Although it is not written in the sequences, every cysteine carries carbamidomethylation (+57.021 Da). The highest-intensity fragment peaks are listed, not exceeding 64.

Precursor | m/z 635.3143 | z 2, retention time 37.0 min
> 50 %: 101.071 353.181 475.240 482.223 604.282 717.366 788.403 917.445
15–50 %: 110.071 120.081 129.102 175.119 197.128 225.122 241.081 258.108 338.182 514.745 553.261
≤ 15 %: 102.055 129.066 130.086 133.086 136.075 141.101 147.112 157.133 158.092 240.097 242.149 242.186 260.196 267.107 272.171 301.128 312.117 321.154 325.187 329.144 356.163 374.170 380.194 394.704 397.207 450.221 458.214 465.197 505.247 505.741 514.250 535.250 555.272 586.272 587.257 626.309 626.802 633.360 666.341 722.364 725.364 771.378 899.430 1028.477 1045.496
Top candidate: [-17.0265]-QLQEAIEHYR - secure
Chemical formula: C56H84N16O18
Explained intensity: 82%
Backbone bonds with an ion: 8 of 9
Organism: Homo sapiens
Measured neutral mass: 1268.614 Da
Order not fixed by the main ion series: Q1-L2
Peak labels: imm Q = 101.071 | imm E = 102.055 | imm H = 110.071 | imm Y = 136.075 | y1-NH3 = 158.092 | y1 = 175.119 | a2 = 197.128 | b2 = 225.122 | QE-H2O internal = 240.097 | LQ internal = 242.149 | QE internal = 258.108 | EH internal = 267.107 | HY internal = 301.128 | y2-NH3 = 321.154 | a3 = 325.187 | QEA internal = 329.144 | y2 = 338.182 | b3 = 353.181 | IEH internal = 380.194 | y6²⁺ = 394.704 | y7-H2O²⁺ = 450.221 | y3-NH3 = 458.214 | b4-NH3 = 465.197 | y3 = 475.240 | b4 = 482.223 | y8-H2O²⁺ = 514.250 | y8-NH3²⁺ = 514.745 | b5-H2O = 535.250 | b5 = 553.261 | y4-H2O = 586.272 | y4-NH3 = 587.257 | y4 = 604.282 | prec-H2O²⁺ = 626.309 | prec-NH3²⁺ = 626.802 | b6 = 666.341 | y5 = 717.366 | y6-NH3 = 771.378 | y6 = 788.403 | y7-H2O = 899.430 | y7 = 917.445 | y8-NH3 = 1028.477 | y8 = 1045.496

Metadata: The sample was prepared from Homo sapiens. Fragmentation was carried out by HCD.